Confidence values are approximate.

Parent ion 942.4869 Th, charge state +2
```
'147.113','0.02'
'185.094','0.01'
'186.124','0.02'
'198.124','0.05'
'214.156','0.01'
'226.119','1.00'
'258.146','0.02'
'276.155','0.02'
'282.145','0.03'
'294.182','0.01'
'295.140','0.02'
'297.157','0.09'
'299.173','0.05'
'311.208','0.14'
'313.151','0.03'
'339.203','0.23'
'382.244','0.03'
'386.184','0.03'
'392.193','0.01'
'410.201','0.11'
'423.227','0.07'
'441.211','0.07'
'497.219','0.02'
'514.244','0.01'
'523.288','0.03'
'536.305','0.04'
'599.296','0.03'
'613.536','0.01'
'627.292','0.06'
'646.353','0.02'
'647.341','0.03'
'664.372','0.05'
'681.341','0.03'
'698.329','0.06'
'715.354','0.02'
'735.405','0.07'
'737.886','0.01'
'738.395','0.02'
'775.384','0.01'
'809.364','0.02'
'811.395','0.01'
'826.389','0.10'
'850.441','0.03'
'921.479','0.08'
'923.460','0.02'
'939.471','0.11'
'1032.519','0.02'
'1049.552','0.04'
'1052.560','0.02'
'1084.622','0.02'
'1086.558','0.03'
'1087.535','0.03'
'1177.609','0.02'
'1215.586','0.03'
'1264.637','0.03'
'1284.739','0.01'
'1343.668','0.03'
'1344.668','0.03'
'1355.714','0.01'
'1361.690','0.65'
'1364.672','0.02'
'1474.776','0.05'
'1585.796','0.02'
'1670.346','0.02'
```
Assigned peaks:
| m/z | ion |
|---|---|
| 147.113 | y1 |
| 185.094 | b2 |
| 258.146 | y2-H2O |
| 276.155 | y2 |
| 282.145 | b3 |
| 295.140 | int PSQ-H2O |
| 297.157 | int APQ |
| 313.151 | int PSQ |
| 339.203 | int PQI |
| 386.184 | int QWA |
| 392.193 | b4-H2O |
| 410.201 | b4 |
| 423.227 | y3 |
| 441.211 | int PSQQ |
| 514.244 | int QQWA |
| 523.288 | b5 |
| 536.305 | y4 |
| 627.292 | int PSQQW |
| 646.353 | y5-H2O |
| 647.341 | y5-NH3 |
| 664.372 | y5 |
| 681.341 | y11(2+) |
| 698.329 | int PSQQWA |
| 735.405 | y6 |
| 737.886 | y12(2+) |
| 850.441 | y14(2+) |
| 921.479 | y7 |
| 1032.519 | y8-NH3 |
| 1049.552 | y8 |
| 1177.609 | y9 |
| 1264.637 | y10 |
| 1343.668 | y11-H2O |
| 1344.668 | y11-NH3 |
| 1361.690 | y11 |
| 1474.776 | y12 |
| 1585.796 | y13-NH3 |
Proposed sequence: [Acetyl]-AAPQIPSQQWAQIFEK - 0.99
PTMs: acetylation on the N-terminus; Elemental formula: C87H130N22O25; Mass error: +0.8 ppm; Explained intensity: 54%; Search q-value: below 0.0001; Protein match: alcohol dehydrogenase (FUG_LOCUS474722, A0A2H3HJW1); Species: Gibberella zeae; Residues the ladder does not order: A1-A2

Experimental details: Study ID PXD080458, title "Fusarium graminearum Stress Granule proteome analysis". The analysed material came from Fusarium graminearum. Sample conditions: extract: stress granule-enriched fraction. Cleaved with trypsin. Instrument | Q Exactive.